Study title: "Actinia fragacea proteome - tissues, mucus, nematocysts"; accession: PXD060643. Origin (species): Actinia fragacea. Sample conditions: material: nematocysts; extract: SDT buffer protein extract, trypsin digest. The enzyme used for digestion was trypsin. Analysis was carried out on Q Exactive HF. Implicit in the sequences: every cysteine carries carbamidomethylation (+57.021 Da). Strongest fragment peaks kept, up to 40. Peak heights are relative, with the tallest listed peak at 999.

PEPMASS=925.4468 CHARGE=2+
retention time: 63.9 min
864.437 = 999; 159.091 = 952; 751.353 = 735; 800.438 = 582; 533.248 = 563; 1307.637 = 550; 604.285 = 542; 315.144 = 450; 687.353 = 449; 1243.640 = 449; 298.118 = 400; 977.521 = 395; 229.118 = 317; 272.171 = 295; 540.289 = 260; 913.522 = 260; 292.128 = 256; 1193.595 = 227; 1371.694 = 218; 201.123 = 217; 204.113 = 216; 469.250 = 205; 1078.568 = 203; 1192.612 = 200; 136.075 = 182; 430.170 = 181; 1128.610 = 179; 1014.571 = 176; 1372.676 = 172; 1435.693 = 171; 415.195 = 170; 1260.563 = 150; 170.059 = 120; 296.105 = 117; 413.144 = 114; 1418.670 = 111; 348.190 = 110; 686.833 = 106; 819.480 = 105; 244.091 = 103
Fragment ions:
| m/z | ion |
|---|---|
| 272.171 | y2 |
| 533.248 | y5 |
| 604.285 | y6 |
| 751.353 | y7 |
| 864.437 | y8 |
| 977.521 | y9 |
| 1078.568 | y10 |
| 1192.612 | y11 |
| 1307.637 | y12 |
| 1435.693 | y13 |
| 229.118 | b2 |
| 415.195 | b3 |
| 469.250 | y5-CH4SO |
| 540.289 | y6-CH4SO |
| 687.353 | y7-CH4SO |
| 800.438 | y8-CH4SO |
| 913.522 | y9-CH4SO |
| 1014.571 | y10-CH4SO |
| 1128.610 | y11-CH4SO |
| 1243.640 | y12-CH4SO |
| 1371.694 | y13-CH4SO |
| 1418.670 | y13-NH3 |
| 201.123 | a2 |
| 244.091 | internal QD |
| 315.144 | internal WQ |
| 430.170 | internal WQD |
| 159.091 | immonium W |
Match: VEWQDNTILFAGGM(+15.99)PR 99%
Formula: C82H124N22O25S; Theoretical neutral mass: 1848.8829 Da; Precursor error: -2.1 ppm; Source protein: Lethal(2) giant larvae protein homolog 1-like isoform X1 (LOC116296285, A0A6P8I5D4); Location: 283-298; Observed mass: 1848.879 Da; Order taken from the database: V1-E2, G12-M14, P15-R16